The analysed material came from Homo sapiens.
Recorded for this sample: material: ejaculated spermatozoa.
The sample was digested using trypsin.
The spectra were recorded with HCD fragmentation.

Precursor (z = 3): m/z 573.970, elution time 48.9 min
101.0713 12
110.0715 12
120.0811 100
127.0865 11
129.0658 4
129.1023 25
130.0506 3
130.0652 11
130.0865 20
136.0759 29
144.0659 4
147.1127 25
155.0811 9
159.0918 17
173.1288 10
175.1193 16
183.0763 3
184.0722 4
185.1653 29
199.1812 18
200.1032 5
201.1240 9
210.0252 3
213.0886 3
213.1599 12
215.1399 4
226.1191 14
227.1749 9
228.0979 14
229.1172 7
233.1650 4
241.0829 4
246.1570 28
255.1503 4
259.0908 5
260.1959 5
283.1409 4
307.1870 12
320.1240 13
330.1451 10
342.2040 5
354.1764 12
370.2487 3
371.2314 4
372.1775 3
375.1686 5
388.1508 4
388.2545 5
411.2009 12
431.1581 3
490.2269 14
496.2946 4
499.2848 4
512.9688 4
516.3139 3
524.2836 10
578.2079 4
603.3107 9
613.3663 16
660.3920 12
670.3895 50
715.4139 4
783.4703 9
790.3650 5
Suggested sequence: VIEEFGDFLGPQQIK (confidence 99%)
Mods: none | Formula: C80H122N18O24 | Theoretical neutral mass: 1718.8879 Da | Matched intensity: 58% | Backbone bonds with an ion: 10 of 14 | Protein match: Maestro heat-like repeat-containing protein family member 7 (MROH7, Q68CQ1) | Location: 681-695 | Observed mass: 1718.888 Da | Order not shown by the fragments: V1-I2, E4-D7
Identified fragments:
120.0811,F immonium
670.3895,y6+
185.1653,a2+
147.1127,y1+
129.1023,y1-H2O+
130.0865,y1-NH3+
613.3663,y5+
226.1191,int PQ
320.1240,int FGD
354.1764,int PQQ
307.1870,y5++
101.0713,Q immonium
411.2009,int GPQQ
213.1599,b2+
127.0865,int GP-CO
783.4703,y7+
155.0811,int GP
388.2545,y3+
260.1959,y2+
790.3650,b7+
259.0908,int EE
342.2040,b3+
283.1409,int GPQ
371.2314,y3-NH3+
499.2848,y4-NH3+
241.0829,int EE-H2O
516.3139,y4+
372.1775,int IEE